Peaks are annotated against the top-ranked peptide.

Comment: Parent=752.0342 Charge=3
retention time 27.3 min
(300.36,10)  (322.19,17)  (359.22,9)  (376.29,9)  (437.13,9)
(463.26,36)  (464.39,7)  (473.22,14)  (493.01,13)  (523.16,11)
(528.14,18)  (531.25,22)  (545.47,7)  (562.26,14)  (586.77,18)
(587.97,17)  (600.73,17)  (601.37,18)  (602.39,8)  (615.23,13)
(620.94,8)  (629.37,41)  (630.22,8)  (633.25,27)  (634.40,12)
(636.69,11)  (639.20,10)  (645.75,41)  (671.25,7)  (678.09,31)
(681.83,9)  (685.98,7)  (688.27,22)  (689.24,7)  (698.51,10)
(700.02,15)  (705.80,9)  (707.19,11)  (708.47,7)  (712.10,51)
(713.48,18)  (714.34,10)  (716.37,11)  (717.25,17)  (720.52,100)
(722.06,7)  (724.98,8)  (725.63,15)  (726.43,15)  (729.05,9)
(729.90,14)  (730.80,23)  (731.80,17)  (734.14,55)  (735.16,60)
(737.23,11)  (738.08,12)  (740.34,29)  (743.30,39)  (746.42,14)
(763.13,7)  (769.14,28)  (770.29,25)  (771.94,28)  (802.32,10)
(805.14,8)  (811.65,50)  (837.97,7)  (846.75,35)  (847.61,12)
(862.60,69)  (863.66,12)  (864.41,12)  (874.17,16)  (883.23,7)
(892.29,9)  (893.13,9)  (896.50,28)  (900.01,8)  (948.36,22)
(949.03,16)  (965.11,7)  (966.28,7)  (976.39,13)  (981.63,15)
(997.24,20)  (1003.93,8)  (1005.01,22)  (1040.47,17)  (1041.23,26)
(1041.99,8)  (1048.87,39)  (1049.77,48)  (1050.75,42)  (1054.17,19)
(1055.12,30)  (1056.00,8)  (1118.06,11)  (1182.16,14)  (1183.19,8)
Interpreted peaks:
528.14	y6
615.23	y7 +S
712.10	y8 +P
769.14	y9 +G
997.24	y11 +PM
862.60	y19^2
948.36	y21^2 +GD
437.13	b6^2
600.73	b10^2
629.37	b11^2 +G
678.09	b12^2 +P
743.30	b13^2 +M
771.94	b14^2 +G
892.29	b17^2 +PSG
976.39	b19^2 +PA
1005.01	b20^2 +G
1040.47	b21^2 +A
734.14	b13-H2O^2
1054.17	y12 or b9-H2O
Candidates: {"(+229.16)-Q(+0.98)GDRGEAGAQGPMGPSGPAGAR": "95%"}
Theoretical neutral mass: 2253.0759 Da
Share of listed intensity explained: 28%
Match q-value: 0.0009
Protein: Collagen alpha-1(II) chain (COL2A1, P02458)
Residues: 1085-1106
Taxon: Homo sapiens

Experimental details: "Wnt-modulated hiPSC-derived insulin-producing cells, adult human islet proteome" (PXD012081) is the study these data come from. The origin of the sample is Homo sapiens. Sample conditions: run type: fraction series; material: hiPSC-derived pancreatic endocrine cells and adult pancreatic islets (mixed in TMT pool); extract: basic pH reversed-phase peptide fraction. Enzymatic digestion was performed using trypsin. Spectra were acquired by CID fragmentation; the instrument was Orbitrap Fusion. Fragment masses are of low resolution, good to about 0.5 m/z.